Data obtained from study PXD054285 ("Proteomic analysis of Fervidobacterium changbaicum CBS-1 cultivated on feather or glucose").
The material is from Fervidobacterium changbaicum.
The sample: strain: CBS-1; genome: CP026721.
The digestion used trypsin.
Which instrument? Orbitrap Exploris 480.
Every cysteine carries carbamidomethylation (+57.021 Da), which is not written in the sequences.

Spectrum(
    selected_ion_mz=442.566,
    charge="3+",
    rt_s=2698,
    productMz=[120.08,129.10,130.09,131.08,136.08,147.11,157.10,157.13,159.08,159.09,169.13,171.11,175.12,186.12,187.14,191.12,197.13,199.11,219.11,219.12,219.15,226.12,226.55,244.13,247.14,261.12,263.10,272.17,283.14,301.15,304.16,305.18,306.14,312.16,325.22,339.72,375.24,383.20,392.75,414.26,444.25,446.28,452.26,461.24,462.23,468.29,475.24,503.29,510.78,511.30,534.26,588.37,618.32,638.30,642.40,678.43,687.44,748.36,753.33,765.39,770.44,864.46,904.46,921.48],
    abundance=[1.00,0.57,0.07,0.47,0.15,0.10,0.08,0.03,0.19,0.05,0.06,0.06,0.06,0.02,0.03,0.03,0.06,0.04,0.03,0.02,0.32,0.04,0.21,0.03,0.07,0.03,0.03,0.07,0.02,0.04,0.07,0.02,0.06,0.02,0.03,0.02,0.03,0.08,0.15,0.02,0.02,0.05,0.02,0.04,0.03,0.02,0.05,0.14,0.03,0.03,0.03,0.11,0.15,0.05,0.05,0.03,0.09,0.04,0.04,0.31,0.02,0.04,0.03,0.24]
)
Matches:
1) SAFVGVFDGNGKK (99%)
Chemical formula: C60H92N16O18
Calculated mass: 1324.6776 Da
Protein match: GLUG domain-containing protein (CBS1_07545, A0ABX5QT97)
Protein positions: 473-485
Neutral mass: 1324.676 Da
Order taken from the database: S1-A2, N10-K12
Matched peaks: 147.11 = y1 | 446.28 = y4 | 503.29 = y5 | 618.32 = y6 | 765.39 = y7 | 383.20 = y7^2 | 864.46 = y8 | 921.48 = y9 | 461.24 = y9^2 | 510.78 = y10^2 | 159.08 = b2 | 306.14 = b3 | 462.23 = b5 | 129.10 = y1-H2O | 130.09 = y1-NH3 | 301.15 = y6-NH3^2 | 748.36 = y7-NH3 | 904.46 = y9-NH3 | 131.08 = a2 | 157.10 = internal VG | 186.12 = internal GK | 191.12 = internal AF-CO | 219.11 = internal AF | 219.15 = internal FV-CO | 247.14 = internal FV | 263.10 = internal FD | 304.16 = internal FVG | 120.08 = F immonium